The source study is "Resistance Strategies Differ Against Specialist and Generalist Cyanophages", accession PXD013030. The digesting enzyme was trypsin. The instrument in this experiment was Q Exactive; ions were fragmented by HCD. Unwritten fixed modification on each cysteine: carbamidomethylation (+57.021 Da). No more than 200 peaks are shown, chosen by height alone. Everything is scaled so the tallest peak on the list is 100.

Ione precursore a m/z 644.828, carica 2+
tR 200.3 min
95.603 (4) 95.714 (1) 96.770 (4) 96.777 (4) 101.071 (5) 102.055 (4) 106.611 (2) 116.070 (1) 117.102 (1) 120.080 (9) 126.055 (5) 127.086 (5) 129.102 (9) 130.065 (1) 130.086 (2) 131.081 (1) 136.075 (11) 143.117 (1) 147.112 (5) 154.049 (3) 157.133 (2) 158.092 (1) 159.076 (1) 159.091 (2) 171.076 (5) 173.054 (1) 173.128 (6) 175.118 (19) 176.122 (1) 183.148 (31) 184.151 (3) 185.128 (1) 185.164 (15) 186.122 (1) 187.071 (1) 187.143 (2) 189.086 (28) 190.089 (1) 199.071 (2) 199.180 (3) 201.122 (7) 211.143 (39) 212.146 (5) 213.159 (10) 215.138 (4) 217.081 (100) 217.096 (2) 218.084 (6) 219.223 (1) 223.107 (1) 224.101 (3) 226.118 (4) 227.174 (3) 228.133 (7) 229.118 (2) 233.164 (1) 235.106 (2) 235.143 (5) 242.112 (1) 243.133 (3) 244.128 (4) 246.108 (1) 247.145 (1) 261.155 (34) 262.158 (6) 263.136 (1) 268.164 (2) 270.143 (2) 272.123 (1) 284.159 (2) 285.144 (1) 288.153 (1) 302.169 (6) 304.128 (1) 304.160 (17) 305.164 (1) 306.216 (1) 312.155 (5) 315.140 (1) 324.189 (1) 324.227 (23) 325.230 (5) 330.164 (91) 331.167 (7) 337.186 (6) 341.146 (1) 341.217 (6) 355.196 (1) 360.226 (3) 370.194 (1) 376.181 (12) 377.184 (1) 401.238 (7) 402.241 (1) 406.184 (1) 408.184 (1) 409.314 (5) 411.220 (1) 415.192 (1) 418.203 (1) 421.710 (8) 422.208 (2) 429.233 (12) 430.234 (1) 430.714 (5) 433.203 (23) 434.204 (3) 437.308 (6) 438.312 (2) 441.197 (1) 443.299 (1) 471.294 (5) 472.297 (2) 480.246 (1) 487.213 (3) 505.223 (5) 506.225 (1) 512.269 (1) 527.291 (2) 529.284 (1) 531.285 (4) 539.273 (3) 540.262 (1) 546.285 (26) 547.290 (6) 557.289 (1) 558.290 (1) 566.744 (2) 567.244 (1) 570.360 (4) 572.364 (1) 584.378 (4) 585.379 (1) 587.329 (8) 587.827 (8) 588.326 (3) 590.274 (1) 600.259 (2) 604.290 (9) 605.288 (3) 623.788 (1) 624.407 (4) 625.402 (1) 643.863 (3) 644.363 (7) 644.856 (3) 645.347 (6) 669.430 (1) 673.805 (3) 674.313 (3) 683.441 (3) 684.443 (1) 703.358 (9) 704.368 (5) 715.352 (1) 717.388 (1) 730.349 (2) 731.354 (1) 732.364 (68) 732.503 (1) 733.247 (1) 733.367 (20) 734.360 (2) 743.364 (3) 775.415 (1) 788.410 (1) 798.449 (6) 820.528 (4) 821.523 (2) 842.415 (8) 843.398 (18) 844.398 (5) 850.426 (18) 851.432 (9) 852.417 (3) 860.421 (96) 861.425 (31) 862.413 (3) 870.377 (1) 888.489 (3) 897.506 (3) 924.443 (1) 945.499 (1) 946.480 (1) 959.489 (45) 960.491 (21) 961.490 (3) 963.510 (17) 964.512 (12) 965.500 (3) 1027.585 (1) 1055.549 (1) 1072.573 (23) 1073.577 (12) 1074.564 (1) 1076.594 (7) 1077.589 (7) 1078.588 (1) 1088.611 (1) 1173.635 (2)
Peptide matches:
  SELVQWLEER, probability 99%
PTMs: none
Molecular formula: C57H89N15O19
Theoretical neutral mass: 1287.6459 Da
Intensity explained: 58%
Bond coverage: 8 of 9
Precursor neutral mass: 1287.641 Da
Residues the ladder does not order: S1-E2
Ions assigned: imm Q at 101.071 | imm E at 102.055 | y1-NH3 at 158.092 | imm W at 159.091 | y1 at 175.118 | y1 M+1 at 176.122 | internal LV-CO at 185.164 | a2 at 189.086 | a2 M+1 at 190.089 | b2-H2O at 199.071 | internal LV at 213.159 | internal EL-CO at 215.138 | b2 at 217.081 | b2 M+1 at 218.084 | internal VQ at 228.133 | internal EL at 243.133 | a3 at 302.169 | y2 at 304.160 | y2 M+1 at 305.164 | b3-H2O at 312.155 | b3 at 330.164 | b3 M+1 at 331.167 | internal LVQ at 341.217 | a4 at 401.238 | a4 M+1 at 402.241 | b4-H2O at 411.220 | y3-H2O at 415.192 | y6-H2O 2+ at 421.710 | y6-H2O 2+ M+1 at 422.208 | b4 at 429.233 | b4 M+1 at 430.234 | y6 2+ at 430.714 | y3 at 433.203 | y3 M+1 at 434.204 | y7 2+ at 480.246 | internal LVQW at 527.291 | b5-NH3 at 540.262 | y4 at 546.285 | y4 M+1 at 547.290 | b5 at 557.289 | b5 M+1 at 558.290 | y5 at 732.364 | y5 M+1 at 733.367 | b6 at 743.364 | y6-H2O at 842.415 | y6-NH3 at 843.398 | y6-NH3 M+1 at 844.398 | y6 at 860.421 | y6 M+1 at 861.425 | y7 at 959.489 | y7 M+1 at 960.491 | y7 M+2 at 961.490 | y8-NH3 at 1055.549 | y8 at 1072.573 | y8 M+1 at 1073.577